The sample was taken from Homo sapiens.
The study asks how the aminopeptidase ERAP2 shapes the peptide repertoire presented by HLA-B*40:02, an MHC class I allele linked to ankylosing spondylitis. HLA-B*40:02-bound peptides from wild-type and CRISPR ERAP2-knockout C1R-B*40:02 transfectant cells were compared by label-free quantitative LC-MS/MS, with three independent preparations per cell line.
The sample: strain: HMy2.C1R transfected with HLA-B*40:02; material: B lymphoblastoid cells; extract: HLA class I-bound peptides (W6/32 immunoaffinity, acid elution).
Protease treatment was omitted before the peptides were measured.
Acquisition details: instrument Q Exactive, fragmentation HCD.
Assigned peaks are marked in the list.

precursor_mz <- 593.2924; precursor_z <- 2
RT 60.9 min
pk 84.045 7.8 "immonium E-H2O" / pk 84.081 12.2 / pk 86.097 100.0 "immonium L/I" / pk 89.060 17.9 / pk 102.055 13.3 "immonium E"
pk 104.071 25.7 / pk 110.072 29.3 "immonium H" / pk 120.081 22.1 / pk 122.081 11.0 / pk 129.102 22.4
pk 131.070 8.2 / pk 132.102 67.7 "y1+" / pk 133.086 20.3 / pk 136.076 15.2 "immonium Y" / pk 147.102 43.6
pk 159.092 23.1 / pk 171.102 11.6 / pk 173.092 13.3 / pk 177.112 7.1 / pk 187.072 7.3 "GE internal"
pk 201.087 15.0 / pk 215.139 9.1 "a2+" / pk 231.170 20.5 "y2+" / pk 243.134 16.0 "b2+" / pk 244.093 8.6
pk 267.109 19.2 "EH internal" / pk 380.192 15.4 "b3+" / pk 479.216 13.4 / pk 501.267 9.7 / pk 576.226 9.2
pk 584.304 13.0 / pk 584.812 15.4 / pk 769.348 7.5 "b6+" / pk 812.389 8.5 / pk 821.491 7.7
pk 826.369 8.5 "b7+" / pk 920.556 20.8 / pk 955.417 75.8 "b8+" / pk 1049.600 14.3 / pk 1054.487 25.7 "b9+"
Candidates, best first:
- IEHPEYGEVI (prob. 99%)
Elemental formula: C54H80N12O18
Precursor error: -0.9 ppm